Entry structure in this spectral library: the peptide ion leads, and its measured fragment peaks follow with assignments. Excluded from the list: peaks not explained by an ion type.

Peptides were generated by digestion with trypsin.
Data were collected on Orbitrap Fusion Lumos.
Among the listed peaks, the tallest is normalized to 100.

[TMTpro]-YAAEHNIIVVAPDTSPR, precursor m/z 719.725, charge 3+
    110.071=19% (imm. H)
    200.139=1% (NI-CO internal)
    228.134=2% (NI internal)
    252.109=5% (HN internal)
    255.144=5% (y2-NH3)
    267.108=2% (EH internal)
    272.171=3% (y2)
    314.134=1% (PDT internal)
    341.219=1% (NII internal)
    342.177=1% (y3-NH3)
    359.203=1% (y3)
    365.192=1% (HNI internal)
    438.730=50% (b5²⁺)
    460.250=27% (y4)
    495.751=100% (b6²⁺)
    539.315=5% (b2)
    552.293=36% (b7²⁺)
    608.835=10% (b8²⁺)
    610.351=11% (b3)
    655.303=3% (y6-NH3)
    658.371=3% (b9²⁺)
    658.871=4% (b9²⁺ isotope)
    672.329=16% (y6)
    711.398=4% (a4)
    739.394=43% (b4)
    743.365=15% (y7)
    842.434=22% (y8)
    848.460=1% (a5)
    876.449=4% (b5)
    941.503=30% (y9)
    1054.586=26% (y10)
    1167.671=8% (y11)
    1281.717=6% (y12)
P(correct): 0.99